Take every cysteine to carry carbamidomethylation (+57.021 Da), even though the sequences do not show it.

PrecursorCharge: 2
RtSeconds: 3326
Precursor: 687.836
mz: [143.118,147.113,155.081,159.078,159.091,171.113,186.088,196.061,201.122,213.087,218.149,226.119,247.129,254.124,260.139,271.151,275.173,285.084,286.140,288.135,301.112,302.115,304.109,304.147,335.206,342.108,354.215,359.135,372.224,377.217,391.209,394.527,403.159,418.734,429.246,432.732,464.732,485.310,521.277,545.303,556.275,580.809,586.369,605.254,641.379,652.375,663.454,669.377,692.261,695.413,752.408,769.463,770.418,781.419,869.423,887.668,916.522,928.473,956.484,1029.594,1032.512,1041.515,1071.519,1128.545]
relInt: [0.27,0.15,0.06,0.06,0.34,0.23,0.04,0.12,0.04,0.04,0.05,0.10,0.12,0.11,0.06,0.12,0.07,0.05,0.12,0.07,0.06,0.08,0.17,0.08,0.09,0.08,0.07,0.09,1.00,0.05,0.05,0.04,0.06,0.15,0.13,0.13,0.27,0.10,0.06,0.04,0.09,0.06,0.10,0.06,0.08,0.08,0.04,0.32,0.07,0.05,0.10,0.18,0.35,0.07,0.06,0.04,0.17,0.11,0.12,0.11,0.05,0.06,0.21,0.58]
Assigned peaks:
m/z 247.129: y2 +LD
m/z 304.147: y3 +G
m/z 605.254: y5 +WD
m/z 271.151: b2 +NR
m/z 556.275: b5 +PTS
m/z 669.377: b6 +I
m/z 770.418: b7 +T
m/z 956.484: b8 +W
m/z 1071.519: b9 +D
m/z 1128.545: b10 +G
m/z 286.140: y3-H2O
m/z 254.124: b2-NH3
m/z 752.408: b7-H2O
m/z 359.135: int(WDG)
m/z 403.159: int(TWD)
m/z 159.091: immonium W
Sequence: NRPTSITWDGLD 0.99
PTMs: none; Calculated mass: 1373.6575 Da; Matched intensity: 35%; Backbone bonds with an ion: 7 of 11; Protein match: Phosphatidylethanolamine-binding protein 1 (PEBP1, P13696); Position in protein: 48-59; Organism: Bos taurus; Measured neutral mass: 1373.657 Da

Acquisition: Organism(s): Bos taurus. Recorded for this sample: material: anterior pituitary; time: 21 weeks of age. For digestion, trypsin was used. Instrument: Q Exactive HF (fragmentation by HCD).